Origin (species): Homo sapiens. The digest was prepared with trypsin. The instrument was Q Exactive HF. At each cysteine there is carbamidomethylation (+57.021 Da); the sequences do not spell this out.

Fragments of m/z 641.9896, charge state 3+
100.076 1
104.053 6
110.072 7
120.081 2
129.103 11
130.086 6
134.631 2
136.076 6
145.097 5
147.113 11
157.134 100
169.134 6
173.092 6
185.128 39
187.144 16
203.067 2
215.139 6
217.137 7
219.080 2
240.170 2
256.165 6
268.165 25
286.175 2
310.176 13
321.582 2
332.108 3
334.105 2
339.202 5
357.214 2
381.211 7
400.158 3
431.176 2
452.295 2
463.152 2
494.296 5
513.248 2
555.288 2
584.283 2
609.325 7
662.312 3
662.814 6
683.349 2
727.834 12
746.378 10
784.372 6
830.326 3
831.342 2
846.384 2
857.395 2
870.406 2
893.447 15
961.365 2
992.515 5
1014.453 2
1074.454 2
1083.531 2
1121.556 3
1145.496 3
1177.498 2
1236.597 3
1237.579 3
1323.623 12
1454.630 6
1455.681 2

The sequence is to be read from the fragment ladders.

Converting the precursor at m/z 641.9896 (3+) to neutral mass gives 1922.947 Da.

y series from the C-terminal end, starting value H2O + H+ (19.018):
y1 147.113: +128.095 = K
y2 310.176: +163.063 = Y
y3 381.211: +71.035 = A
y4 494.296: +113.085 = L/I
y5 609.325: +115.029 = D
y6 746.378: +137.053 = H
y7 893.447: +147.069 = F
y8 992.515: +99.068 = V
y9 1121.556: +129.041 = E
y10 1236.597: +115.041 = D
y11 1323.623: +87.026 = S
Taking the last y ion from MH+ leaves 600.33 = residues left unassigned

b series, N-terminal residue first, counted from a proton (1.007):
b2 185.128: +184.121 = possibly A + L/I
b3 256.165: +71.037 = A
b4 357.214: +101.049 = T

The complement of y 1323.623 lies 244.12 from b 357.214: possibly F + P, or L/I + M

Reading, N- to C-terminus: <gap 184.121>AT<gap 244.12>SDEVFHDLAYK (unresolved stretches are given as masses). L = Leu or Ile.

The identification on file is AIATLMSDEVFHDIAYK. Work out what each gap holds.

184.121 = AI (calculated 184.121)
244.12 = LM (calculated 244.125)
Peptide mass: 1922.945 Da (calculated).

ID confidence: very strong
Peak identities: a2 (157.134), b2 (185.128), internal IAT-H2O (268.165), internal TL-CO (187.144), y7 (893.447), y2 (310.176), y11 (1323.623), y12++ (727.834), y1 (147.113), y1-H2O (129.103), y6 (746.378), y5 (609.325), immonium H (110.072), y3 (381.211), internal AT (173.092), y13++ (784.372), y1-NH3 (130.086), immonium Y (136.076), b3 (256.165), internal TL (215.139), immonium M (104.053), y8 (992.515), y4 (494.296), internal AT-CO (145.097), b4-H2O (339.202), y11++ (662.312), internal FHD (400.158), internal SDE (332.108), y9 (1121.556), y10 (1236.597), y15++ (870.406), internal SDEV (431.176), b4 (357.214), immonium F (120.081), internal MS (219.080), internal MSDE (463.152), internal IAT (286.175), internal EVFH (513.248), internal MSD (334.105), b5-H2O (452.295), internal SD (203.067)